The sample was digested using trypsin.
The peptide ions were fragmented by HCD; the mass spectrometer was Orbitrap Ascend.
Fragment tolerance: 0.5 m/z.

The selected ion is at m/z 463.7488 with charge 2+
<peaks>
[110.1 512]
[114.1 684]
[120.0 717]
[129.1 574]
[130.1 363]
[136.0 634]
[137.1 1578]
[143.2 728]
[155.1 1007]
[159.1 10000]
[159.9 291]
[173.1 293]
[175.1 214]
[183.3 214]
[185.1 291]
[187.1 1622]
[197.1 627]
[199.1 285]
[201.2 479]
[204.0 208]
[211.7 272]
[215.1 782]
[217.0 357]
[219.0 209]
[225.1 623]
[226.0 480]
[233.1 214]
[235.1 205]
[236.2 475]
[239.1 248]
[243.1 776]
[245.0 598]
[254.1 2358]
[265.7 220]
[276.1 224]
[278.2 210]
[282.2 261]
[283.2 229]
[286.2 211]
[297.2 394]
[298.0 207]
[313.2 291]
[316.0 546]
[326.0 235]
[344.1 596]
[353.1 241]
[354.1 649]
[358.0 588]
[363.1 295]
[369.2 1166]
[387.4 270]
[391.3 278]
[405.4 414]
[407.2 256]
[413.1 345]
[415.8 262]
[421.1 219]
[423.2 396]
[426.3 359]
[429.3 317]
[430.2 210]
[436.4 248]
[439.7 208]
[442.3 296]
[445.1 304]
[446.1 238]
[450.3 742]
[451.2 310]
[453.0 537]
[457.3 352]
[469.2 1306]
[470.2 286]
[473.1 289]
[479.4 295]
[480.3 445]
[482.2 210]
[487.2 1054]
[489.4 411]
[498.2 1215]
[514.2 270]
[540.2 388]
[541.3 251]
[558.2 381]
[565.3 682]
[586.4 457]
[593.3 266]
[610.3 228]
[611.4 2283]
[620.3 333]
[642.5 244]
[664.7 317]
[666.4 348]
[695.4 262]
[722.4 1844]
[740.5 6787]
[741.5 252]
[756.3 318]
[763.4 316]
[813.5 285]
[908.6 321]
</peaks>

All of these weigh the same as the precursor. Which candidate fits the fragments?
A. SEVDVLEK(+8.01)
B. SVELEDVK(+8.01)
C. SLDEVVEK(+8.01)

B, sequence SVELEDVK(+8.01). Count of matched b and y ions: 4 for A, 10 for B and 6 for C.

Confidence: high, 99%
Peak assignments: 137.1 is y1-H2O, 155.1 is y1, 159.1 is a2, 187.1 is b2, 236.2 is y2-H2O, 254.1 is y2, 369.2 is y3, 429.3 is b4, 480.3 is y4-H2O, 498.2 is y4, 558.2 is b5, 593.3 is y5-H2O, 611.4 is y5, 722.4 is y6-H2O, 740.5 is y6, 741.5 is y6+i